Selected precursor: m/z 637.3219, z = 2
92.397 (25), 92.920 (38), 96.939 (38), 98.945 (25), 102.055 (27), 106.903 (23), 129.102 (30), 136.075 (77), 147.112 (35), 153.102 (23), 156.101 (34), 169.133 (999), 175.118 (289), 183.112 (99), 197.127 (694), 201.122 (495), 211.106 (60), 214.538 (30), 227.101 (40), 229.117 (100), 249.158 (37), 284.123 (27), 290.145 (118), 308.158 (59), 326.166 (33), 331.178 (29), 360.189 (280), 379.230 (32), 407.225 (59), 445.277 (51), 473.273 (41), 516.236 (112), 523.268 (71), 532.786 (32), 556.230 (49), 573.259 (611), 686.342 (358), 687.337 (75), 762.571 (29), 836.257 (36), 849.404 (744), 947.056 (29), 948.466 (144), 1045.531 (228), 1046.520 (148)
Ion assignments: 175.12 = y(1)+, 290.15 = y(2)+, 516.24 = y(4)+, 573.26 = y(5)+, 686.34 = y(6)+, 849.40 = y(7)+, 948.47 = y(8)+, 1045.53 = y(9)+, 523.27 = y(9)++, 229.12 = b(2)+, 326.17 = b(3)+, 556.23 = y(5)-NH3+, 211.11 = b(2)-H2O+, 308.16 = b(3)-H2O+, 407.23 = b(4)-H2O+, 102.06 = a(1)+, 201.12 = a(2)+, 169.13 = int VP-CO, 197.13 = int VP, 227.10 = int PE, 284.12 = int GPE, 360.19 = int PVY, 473.27 = int PVYL, 136.08 = Y immonium
Peptide matches:
1. EVPVYLGPEDR (confidence 99%)
Chemical formula: C57H88N14O19 | Calculated monoisotopic mass: 1272.6350 Da | Precursor mass error: -4.5 ppm | Explained intensity: 86% | Bond coverage: 8 of 10 | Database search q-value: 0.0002 | Source protein: Putative Hydrolase with N-terminal DNA-binding domain (NITMOv2_4601, A0A0K2GJ50)

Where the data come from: The sample was obtained from Nitrospira moscoviensis. Sample conditions: run type: fraction series; strain: M-1; genome: NZ_CP011801.1; material: cells; medium: NOB mineral salts medium with nitrite; setting: membrane bioreactor, steady state; extract: soluble protein fraction, high pH reversed-phase fractionated; fraction: high pH fraction 2. Enzyme: trypsin. Data acquired on Q Exactive.